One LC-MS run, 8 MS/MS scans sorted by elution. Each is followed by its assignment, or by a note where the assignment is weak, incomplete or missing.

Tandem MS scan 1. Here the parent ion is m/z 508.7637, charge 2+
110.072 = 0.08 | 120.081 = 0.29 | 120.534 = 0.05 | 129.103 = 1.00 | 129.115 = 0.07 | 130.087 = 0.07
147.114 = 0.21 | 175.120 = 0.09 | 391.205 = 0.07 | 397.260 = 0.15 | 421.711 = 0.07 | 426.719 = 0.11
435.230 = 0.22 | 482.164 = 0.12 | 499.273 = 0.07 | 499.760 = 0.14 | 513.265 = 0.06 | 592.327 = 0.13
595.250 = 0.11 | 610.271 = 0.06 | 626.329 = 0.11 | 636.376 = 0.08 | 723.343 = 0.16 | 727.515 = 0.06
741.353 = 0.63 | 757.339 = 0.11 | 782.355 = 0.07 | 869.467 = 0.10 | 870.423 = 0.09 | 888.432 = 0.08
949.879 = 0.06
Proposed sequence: FKDNDHLK
Confidence: high
Lower-ranked matches: none close
Formula: C45H69N13O14
Monoisotopic mass: 1015.5087 Da
Share of listed intensity explained: 78%
Fragment ions:
110.072 → imm(H)
120.081 → imm(F)
129.103 → y(1)-H2O+
130.087 → y(1)-NH3+
147.114 → y(1)+
391.205 → b(3)+
397.260 → y(3)+
426.719 → y(7)-NH3++
435.230 → y(7)++
482.164 → internal DNDH
499.760 → precursor-H2O++
626.329 → y(5)+
723.343 → y(6)-H2O+
741.353 → y(6)+
757.339 → b(6)+
869.467 → y(7)+
870.423 → b(7)+

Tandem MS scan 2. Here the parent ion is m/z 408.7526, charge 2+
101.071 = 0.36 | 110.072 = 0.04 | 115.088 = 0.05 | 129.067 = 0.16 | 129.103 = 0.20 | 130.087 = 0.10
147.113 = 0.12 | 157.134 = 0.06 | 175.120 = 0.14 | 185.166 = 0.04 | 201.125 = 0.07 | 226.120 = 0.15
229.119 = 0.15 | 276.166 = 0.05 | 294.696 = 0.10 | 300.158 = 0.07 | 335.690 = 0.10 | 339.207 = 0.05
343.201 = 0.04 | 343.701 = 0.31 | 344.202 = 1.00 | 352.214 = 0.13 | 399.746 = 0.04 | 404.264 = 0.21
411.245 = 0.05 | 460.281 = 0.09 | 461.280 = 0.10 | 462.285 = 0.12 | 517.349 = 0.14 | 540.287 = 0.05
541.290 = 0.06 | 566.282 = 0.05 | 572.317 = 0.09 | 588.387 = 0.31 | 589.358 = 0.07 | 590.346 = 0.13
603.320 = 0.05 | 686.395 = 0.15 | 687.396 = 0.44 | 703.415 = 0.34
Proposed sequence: LDALKTR
Confidence: high
Lower-ranked matches: none close
Formula: C35H65N11O11
Monoisotopic mass: 815.4865 Da
Share of listed intensity explained: 38%
Fragment ions:
175.120 → y(1)+
201.125 → a(2)+
229.119 → b(2)+
276.166 → y(2)+
294.696 → y(5)++
300.158 → b(3)+
343.201 → y(6)-H2O++
343.701 → y(6)-NH3++
352.214 → y(6)++
399.746 → precursor-H2O++
404.264 → y(3)+
517.349 → y(4)+
588.387 → y(5)+
686.395 → y(6)-NH3+
703.415 → y(6)+

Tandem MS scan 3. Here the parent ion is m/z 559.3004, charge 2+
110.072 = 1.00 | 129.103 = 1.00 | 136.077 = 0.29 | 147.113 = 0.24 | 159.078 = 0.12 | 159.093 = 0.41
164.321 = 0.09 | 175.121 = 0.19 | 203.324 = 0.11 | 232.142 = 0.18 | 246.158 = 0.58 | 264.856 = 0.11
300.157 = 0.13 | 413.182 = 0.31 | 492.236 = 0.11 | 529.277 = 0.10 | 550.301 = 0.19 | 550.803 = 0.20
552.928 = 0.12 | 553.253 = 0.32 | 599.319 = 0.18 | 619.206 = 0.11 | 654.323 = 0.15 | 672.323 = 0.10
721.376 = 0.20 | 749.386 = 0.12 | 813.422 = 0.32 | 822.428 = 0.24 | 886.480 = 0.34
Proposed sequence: no reliable match

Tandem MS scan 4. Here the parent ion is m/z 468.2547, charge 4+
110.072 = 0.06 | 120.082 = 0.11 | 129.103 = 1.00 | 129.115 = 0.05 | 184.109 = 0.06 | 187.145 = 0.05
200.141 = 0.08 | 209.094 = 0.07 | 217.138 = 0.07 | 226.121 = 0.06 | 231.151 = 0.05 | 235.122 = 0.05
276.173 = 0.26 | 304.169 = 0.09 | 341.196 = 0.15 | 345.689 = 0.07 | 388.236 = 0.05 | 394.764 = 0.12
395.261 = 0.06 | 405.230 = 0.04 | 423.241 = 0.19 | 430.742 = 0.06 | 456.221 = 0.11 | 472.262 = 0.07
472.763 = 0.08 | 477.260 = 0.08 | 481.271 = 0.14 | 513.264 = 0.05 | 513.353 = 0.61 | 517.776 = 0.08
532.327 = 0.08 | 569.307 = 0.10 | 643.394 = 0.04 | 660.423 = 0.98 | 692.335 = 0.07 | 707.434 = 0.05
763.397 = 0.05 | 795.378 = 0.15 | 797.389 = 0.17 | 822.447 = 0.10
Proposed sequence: none found

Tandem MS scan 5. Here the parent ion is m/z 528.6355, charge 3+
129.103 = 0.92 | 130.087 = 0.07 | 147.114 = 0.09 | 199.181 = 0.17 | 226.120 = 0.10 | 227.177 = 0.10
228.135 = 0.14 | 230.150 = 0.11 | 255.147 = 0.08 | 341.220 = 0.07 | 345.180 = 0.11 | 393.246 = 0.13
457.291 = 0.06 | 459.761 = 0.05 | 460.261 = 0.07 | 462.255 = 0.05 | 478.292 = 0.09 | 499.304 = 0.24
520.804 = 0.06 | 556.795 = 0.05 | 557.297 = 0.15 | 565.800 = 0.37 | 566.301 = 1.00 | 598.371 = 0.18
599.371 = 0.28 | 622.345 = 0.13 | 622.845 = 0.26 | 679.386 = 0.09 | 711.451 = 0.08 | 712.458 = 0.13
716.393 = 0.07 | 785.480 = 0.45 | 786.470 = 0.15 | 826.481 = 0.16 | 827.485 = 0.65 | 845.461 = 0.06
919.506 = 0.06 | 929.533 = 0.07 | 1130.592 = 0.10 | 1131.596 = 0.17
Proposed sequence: GGIIIPDSAKEKPMK
Confidence: high
Lower-ranked matches: none close
Formula: C70H122N18O21S
Monoisotopic mass: 1582.8753 Da
Share of listed intensity explained: 27%
Fragment ions:
129.103 → y(1)-H2O+
130.087 → y(1)-NH3+
147.114 → y(1)+
228.135 → b(3)+
341.220 → b(4)+
459.761 → y(8)++
556.795 → y(10)-H2O++
565.800 → y(10)++
622.345 → y(11)++
1130.592 → y(10)+
Probably co-isolated: TKDIVGGLPR [z=2] - b(2)+ 230.150, b(3)+ 345.180, y(5)+ 499.304, y(6)+ 598.371, y(7)+ 711.451, y(8)+ 826.481

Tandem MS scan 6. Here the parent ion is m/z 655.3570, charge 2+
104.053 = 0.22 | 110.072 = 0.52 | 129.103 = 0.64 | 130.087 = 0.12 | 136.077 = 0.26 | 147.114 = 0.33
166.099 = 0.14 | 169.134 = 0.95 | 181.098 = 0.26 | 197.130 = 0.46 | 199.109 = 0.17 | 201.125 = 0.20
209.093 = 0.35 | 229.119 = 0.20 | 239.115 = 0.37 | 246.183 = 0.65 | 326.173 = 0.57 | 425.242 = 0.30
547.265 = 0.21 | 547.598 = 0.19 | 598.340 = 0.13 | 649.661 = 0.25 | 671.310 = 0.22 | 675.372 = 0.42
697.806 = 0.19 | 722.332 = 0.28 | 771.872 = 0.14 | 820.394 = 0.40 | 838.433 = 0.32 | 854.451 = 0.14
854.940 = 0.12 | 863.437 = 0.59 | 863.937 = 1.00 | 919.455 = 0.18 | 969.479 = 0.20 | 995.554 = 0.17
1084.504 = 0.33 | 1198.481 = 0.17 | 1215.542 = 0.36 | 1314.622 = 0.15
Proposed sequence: no reliable match
Several fragments fit a peptide of similar m/z: EPVPVEVMDMYGEKDVK [z=3] - y(1)+ 147.114, y(2)+ 246.183, b(3)+ 326.173, y(6)+ 675.372, y(7)+ 838.433, y(9)+ 1084.504, y(10)+ 1215.542

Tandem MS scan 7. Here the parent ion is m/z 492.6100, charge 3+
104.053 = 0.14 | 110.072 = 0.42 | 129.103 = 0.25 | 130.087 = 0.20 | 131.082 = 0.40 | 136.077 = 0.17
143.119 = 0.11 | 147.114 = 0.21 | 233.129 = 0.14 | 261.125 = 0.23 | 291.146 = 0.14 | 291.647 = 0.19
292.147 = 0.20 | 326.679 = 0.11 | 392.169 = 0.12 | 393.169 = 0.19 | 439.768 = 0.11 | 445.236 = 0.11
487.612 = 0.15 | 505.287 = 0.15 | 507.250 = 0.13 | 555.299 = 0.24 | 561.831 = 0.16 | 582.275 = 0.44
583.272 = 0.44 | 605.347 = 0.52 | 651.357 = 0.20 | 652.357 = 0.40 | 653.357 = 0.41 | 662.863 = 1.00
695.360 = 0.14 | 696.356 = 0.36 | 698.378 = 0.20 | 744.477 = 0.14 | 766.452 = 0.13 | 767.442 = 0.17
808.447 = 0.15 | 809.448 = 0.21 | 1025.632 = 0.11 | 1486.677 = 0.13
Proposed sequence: no peptide assigned

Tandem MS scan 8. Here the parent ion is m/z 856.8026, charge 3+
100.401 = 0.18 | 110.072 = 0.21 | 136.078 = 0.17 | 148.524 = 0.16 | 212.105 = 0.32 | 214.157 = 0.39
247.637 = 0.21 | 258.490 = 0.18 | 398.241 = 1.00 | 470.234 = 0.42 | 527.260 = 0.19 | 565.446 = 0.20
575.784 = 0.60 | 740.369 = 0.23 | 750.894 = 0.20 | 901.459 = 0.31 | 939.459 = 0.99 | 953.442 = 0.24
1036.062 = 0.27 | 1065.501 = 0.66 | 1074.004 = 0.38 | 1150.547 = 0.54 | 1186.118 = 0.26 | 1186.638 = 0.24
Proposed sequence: unknown

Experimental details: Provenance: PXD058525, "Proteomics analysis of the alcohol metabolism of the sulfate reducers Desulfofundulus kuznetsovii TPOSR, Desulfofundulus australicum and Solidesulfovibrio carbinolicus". The sample: material: cells; genotype: wild type; treatment: electron donor: methanol; dose: 20 mM; medium: sulfate basal medium with cobalt and vitamin B12; time: mid-exponential phase. Protein cleavage by trypsin. These are HCD spectra acquired on Orbitrap Exploris 480.